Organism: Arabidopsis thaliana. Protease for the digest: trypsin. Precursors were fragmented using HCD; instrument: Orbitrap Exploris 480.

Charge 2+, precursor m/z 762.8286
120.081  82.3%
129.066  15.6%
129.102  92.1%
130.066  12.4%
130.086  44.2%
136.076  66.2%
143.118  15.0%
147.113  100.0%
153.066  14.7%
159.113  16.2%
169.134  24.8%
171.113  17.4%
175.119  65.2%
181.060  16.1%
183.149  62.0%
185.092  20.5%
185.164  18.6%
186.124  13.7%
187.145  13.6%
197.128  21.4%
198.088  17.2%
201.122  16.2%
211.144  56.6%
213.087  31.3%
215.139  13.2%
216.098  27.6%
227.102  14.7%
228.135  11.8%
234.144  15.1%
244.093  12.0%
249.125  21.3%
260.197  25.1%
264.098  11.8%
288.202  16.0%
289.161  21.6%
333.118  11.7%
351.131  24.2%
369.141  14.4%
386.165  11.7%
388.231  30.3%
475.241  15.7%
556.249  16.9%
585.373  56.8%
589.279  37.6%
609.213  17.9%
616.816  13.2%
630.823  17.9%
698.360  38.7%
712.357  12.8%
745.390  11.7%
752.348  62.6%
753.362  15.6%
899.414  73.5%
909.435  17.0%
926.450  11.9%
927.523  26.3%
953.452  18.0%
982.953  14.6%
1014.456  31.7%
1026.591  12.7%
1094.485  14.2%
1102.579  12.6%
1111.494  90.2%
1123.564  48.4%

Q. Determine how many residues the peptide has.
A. A total of 12 residues.

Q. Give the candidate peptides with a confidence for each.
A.
1. [-17.0265]-QSTNPDFYNWNR	confident

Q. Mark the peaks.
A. 120.081 = immonium F | 136.076 = immonium Y | 175.119 = y1 | 181.060 = b2-H2O | 289.161 = y2 | 475.241 = y3 | 556.249 = y8(2+) | 589.279 = y4 | 609.213 = b6-NH3 | 752.348 = y5 | 899.414 = y6 | 1014.456 = y7 | 1094.485 = y8-NH3 | 1111.494 = y8

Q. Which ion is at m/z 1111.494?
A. The ion y8 gives the peak at m/z 1111.494; it corresponds to the last 8 residues (PDFYNWNR), charge 1+.

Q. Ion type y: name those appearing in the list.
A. y1, y2, y3, y4, y5, y6, y7 and y8.

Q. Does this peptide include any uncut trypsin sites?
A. No missed cleavages.

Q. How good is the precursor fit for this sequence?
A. We calculate m/z 762.8288, so the error is -0.2 ppm.